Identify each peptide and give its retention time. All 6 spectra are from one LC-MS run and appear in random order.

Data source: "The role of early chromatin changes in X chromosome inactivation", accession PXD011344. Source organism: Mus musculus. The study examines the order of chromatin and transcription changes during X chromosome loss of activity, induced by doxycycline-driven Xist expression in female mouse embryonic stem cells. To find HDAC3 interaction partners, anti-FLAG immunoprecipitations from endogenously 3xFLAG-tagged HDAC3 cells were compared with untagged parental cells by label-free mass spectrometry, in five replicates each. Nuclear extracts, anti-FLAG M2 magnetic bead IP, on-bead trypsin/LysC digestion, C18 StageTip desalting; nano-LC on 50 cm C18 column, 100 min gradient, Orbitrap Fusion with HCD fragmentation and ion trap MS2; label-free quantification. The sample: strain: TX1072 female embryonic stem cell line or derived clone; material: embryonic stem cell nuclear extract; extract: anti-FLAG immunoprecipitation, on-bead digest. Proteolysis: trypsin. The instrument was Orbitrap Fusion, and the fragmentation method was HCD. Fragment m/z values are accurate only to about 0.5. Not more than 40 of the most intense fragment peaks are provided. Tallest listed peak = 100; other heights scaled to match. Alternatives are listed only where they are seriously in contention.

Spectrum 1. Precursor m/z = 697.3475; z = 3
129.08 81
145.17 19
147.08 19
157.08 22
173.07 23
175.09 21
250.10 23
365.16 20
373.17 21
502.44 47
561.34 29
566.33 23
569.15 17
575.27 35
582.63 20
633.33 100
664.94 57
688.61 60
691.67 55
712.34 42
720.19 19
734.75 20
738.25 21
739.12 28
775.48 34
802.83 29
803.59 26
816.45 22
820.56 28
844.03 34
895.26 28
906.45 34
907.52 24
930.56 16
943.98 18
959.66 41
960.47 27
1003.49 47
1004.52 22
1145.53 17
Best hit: ATEALKSEEKPMDVSAMPR 0.99
Identified fragments:
ion	m/z
y1	175.09
y5	561.34
y7	775.48
y8	906.45
y9	1003.49
y9^2	502.44
y10^2	566.33
y13^2	739.12
y14^2	802.83
y16^2	895.26
y17^2	959.66
b2	173.07
b4	373.17
y1-H2O	157.08
a2	145.17
prec-H2O^3	691.67
y8 M+1	907.52
y9 M+1	1004.52
Recorded at 20.1 min

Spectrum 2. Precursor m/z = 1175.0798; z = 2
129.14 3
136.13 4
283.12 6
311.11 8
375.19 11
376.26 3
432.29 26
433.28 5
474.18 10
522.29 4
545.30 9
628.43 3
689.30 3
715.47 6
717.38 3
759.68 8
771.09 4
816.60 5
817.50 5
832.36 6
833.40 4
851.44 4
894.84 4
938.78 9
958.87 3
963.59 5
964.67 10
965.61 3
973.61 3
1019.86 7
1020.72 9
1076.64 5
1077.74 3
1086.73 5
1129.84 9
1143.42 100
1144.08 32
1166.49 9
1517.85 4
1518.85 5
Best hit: M[+15.9949]YYSGVDPTKDIFTGLIGPMK 0.99
Identified fragments:
ion	m/z
y3	375.19
y4	432.29
y5	545.30
y7	715.47
y8	816.60
y9	963.59
y10	1076.64
y14	1517.85
y14^2	759.68
y18^2	938.78
b2	311.11
b3	474.18
b6	717.38
b7	832.36
y1-H2O	129.14
a2	283.12
a6	689.30
imm Y	136.13
y3 M+1	376.26
y4 M+1	433.28
b7 M+1	833.40
y10 M+1	1077.74
Recorded at 87.2 min

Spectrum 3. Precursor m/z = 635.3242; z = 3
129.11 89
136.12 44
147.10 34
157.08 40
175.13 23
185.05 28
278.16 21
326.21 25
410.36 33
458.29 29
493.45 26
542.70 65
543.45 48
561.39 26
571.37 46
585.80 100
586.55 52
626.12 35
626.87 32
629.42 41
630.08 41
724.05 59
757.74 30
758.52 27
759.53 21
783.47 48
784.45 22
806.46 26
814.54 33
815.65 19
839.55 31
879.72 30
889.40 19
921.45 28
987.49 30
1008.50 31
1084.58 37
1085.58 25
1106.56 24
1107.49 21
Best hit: KESLPLDLSDDQSNSKK 0.99
Identified fragments:
ion	m/z
y1	147.10
y7	806.46
y8	921.45
y9	1008.50
y10^2	561.39
y13^2	724.05
b4	458.29
b5^2	278.16
b7	783.47
y1-H2O	129.11
b16^2 or y16-H2O^2	879.72
prec-H2O^3	629.42
b7 M+1	784.45
Recorded at 17.8 min

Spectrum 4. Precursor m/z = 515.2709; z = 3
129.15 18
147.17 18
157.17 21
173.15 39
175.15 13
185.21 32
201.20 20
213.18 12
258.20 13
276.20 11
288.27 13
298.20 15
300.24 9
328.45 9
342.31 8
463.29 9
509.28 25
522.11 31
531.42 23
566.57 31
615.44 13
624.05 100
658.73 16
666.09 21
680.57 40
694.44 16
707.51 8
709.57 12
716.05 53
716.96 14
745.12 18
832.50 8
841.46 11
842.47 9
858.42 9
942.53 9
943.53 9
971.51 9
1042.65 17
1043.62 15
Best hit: [+42.0106]-AAIDTERDGLALEK 0.99
Identified fragments:
ion	m/z
y1	147.17
y2	276.20
y10^2	566.57
y11^2	624.05
y12^2	680.57
y13^2	716.05
b2	185.21
b3	298.20
b9	971.51
y1-H2O	129.15
y2-H2O	258.20
a2	157.17
prec-H2O^3	509.28
Recorded at 50.5 min

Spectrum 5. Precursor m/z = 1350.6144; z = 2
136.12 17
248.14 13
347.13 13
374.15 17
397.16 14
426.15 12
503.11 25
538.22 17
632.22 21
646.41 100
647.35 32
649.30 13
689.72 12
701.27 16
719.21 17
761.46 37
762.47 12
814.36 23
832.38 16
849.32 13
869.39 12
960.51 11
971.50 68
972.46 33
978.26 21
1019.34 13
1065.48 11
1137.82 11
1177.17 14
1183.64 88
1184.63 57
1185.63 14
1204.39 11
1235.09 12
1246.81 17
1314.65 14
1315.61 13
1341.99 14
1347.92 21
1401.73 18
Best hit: QFDEESLESFSSMPDPIDPTTVTK 0.99
Identified fragments:
ion	m/z
y3	347.13
y6	646.41
y7	761.46
y9	971.50
y11	1183.64
y12	1314.65
y13	1401.73
y13^2	701.27
b5	649.30
b7	849.32
b9	1065.48
b3-NH3	374.15
b4-NH3	503.11
b5-NH3	632.22
b6-NH3	719.21
b7-NH3	832.38
b8-H2O	960.51
y2 or a2	248.14
y6 M+1	647.35
y7 M+1	762.47
y9 M+1	972.46
y11 M+1	1184.63
y12 M+1	1315.61
Recorded at 95.7 min

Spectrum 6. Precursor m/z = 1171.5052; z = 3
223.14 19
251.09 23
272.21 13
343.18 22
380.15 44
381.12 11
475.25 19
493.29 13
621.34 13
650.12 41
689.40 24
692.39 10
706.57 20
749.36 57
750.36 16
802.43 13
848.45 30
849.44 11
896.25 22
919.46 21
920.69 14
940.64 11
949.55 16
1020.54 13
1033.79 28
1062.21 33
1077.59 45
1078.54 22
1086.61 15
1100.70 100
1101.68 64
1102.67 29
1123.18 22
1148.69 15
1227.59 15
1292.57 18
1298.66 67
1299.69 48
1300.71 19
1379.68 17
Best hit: FVAYDEEEEDYGPAGPNSYSGSAGTAVGAYDAPR 0.99
Identified fragments:
ion	m/z
y2	272.21
y3	343.18
y5	621.34
y6	692.39
y7	749.36
y8	848.45
y9	919.46
y10	1020.54
y11	1077.59
y12	1148.69
y14	1292.57
y15	1379.68
y20^2	949.55
y22^2	1033.79
y23^2	1062.21
b10	1227.59
y20-H2O^2	940.64
y7 M+1	750.36
y8 M+1	849.44
y11 M+1	1078.54
Recorded at 67.6 min